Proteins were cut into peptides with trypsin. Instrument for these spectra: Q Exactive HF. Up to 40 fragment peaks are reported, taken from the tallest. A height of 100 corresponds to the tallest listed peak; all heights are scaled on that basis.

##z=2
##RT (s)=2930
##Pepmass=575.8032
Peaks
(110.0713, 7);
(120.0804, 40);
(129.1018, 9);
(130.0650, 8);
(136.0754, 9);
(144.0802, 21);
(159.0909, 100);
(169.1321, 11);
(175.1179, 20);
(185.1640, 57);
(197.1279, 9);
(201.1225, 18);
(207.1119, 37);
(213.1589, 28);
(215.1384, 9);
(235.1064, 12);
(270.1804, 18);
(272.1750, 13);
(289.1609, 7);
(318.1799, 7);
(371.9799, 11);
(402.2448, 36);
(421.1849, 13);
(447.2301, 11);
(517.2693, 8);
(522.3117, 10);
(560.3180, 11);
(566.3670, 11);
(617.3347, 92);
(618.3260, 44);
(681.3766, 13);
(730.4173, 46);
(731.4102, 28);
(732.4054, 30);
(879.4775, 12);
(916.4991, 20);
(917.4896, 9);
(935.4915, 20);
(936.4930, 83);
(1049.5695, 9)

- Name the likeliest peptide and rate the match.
  SFWLGLTNGR
Confidence in the match: very strong, 99%

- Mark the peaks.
  175.12 → y1
447.23 → y4
560.32 → y5
617.33 → y6
730.42 → y7
916.50 → y8
235.11 → b2
421.18 → b3
207.11 → a2
197.13 → internal LT-H2O
215.14 → internal LT
120.08 → imm. F
159.09 → imm. W
Further peaks fit a co-eluting peptide: VLGFITDLGGR [z=2] - b2 213.16, b3 270.18, y3 289.16, y4 402.24, y5 517.27, y9 935.49